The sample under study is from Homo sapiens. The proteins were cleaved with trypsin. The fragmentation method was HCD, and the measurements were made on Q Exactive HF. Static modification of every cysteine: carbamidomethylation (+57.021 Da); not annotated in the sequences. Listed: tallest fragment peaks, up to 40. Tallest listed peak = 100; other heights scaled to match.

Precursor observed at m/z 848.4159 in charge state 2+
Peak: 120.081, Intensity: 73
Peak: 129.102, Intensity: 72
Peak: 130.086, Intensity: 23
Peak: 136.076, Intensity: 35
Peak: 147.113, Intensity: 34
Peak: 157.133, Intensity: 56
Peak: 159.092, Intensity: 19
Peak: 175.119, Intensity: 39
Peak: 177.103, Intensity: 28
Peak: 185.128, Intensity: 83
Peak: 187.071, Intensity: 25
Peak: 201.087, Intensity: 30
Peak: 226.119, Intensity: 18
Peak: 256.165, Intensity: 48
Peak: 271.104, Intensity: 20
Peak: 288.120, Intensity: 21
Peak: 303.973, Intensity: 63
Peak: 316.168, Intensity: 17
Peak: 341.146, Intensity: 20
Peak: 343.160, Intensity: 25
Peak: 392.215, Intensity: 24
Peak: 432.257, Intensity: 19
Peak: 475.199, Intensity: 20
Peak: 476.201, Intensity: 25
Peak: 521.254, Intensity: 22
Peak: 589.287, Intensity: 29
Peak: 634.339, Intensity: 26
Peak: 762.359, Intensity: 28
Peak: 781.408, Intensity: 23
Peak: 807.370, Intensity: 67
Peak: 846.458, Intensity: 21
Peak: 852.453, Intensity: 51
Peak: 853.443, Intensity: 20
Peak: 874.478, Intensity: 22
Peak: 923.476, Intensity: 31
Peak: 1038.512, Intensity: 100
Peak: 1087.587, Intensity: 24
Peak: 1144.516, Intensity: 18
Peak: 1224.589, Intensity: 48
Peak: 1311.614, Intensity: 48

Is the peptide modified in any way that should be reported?
Yes. The peptide carries the following: deamidation on N7.

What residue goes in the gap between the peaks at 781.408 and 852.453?
The spacing of 71.045 matches alanine (A), whose residue mass is 71.037.

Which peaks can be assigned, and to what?
147.113 = y1 | 392.215 = y4 | 521.254 = y5 | 634.339 = y6 | 781.408 = y7 | 852.453 = y8 | 923.476 = y9 | 1038.512 = y10 | 1224.589 = y11 | 1311.614 = y12 | 185.128 = b2 | 256.165 = b3 | 129.102 = y1-H2O | 130.086 = y1-NH3 | 157.133 = a2 | 187.071 = internal N[Deamidated]A | 201.087 = internal AE | 288.120 = internal AES | 120.081 = F immonium | 159.092 = W immonium

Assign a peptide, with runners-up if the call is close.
{"ALAESWN[Deamidated]AAFLESSAK": "99%"}

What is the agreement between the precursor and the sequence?
Calc. m/z 848.4149, error +1.2 ppm.

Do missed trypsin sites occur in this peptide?
Count: 0.